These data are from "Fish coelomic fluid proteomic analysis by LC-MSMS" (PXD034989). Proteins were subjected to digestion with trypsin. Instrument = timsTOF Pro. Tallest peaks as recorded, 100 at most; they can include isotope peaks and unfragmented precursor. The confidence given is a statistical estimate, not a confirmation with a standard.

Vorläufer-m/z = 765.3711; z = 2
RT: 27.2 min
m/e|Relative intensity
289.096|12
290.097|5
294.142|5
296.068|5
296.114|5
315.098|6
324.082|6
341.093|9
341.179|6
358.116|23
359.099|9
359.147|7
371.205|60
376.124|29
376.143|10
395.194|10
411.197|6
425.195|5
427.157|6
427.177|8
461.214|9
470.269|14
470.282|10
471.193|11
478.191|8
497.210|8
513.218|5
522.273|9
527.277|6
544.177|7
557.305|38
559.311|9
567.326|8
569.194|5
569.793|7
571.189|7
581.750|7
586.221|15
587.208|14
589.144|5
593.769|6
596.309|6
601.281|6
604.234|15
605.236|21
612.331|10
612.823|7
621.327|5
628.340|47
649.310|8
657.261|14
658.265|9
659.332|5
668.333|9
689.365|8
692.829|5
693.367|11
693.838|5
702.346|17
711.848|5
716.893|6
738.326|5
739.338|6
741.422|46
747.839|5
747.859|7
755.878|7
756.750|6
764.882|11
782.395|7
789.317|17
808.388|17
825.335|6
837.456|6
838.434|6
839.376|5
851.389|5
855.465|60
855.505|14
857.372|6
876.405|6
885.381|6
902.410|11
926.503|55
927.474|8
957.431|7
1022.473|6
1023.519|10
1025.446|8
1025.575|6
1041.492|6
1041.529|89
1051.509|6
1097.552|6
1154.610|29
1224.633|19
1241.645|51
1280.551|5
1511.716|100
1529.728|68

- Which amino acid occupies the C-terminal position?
  Lysine, i.e. K.

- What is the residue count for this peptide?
  Residues: 14.

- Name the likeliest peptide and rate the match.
  C[Carbamidomethyl]QSLDANLASVHSK, probability 99%

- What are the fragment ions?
  289.096 = b2, 290.097 = b2 isotope, 358.116 = b3-H2O, 359.099 = b3-NH3, 371.205 = y3, 376.124 = b3, 411.197 = int(SVHS), 470.269 = y4, 557.305 = y5, 586.221 = b5-H2O, 587.208 = b5-NH3, 604.234 = b5, 621.327 = y12²⁺, 628.340 = y6, 657.261 = b6-H2O, 658.265 = b6-H2O isotope, 741.422 = y7, 789.317 = b7, 837.456 = y8-H2O, 838.434 = y8-NH3, 855.465 = y8, 885.381 = b8-NH3, 902.410 = b8, 926.503 = y9, 1023.519 = y10-H2O, 1041.529 = y10, 1154.610 = y11, 1241.645 = y12, 1529.728 = parent

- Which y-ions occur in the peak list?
  y3, y4, y5, y6, y7, y8, y9, y10, y11 and y12.

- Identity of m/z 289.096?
  That peak, m/z 289.096, is b2: the first 2 residues (CQ), charge 1+.

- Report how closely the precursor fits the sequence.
  Expected m/z 765.3725; deviation -1.8 ppm.

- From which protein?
  Ladderlectin (LOC113109305, A0A6P6Q9E7, Carassius auratus), residues 55 to 68 (other genes whose proteins hold it: 14).